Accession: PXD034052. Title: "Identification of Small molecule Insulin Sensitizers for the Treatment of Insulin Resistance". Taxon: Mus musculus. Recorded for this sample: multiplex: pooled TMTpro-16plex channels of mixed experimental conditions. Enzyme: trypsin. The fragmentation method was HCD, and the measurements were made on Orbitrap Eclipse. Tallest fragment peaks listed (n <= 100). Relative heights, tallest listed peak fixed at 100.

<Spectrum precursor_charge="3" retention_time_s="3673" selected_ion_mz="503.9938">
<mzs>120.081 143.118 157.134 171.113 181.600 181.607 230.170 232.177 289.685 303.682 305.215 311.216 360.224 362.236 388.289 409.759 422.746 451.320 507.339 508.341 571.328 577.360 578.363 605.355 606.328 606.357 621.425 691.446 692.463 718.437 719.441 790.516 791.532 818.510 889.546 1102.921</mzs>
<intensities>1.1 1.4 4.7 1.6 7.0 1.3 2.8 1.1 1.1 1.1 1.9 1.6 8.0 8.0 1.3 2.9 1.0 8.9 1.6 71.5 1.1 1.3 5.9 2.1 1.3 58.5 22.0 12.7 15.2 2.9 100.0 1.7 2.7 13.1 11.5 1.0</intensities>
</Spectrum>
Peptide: [TMTpro]-GPFLVALGK[TMTpro]
Match probability: 99%
Theoretical neutral mass: 1508.9576 Da | Matched intensity: 89% | Cleavages seen: 7 of 8 | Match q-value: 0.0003 | Organism: Mus musculus
Ion assignments: {"120.081": "imm. F", "143.118": "internal VA-CO", "171.113": "internal VA", "305.215": "whole tag", "311.216": "y(3)²⁺", "362.236": "b(1)", "451.320": "y(1)", "508.341": "y(2)", "578.363": "a(3)", "606.357": "b(3)", "621.425": "y(3)", "691.446": "a(4)", "692.463": "y(4)", "719.441": "b(4)", "790.516": "a(5)", "791.532": "y(5)", "818.510": "b(5)", "889.546": "b(6)"}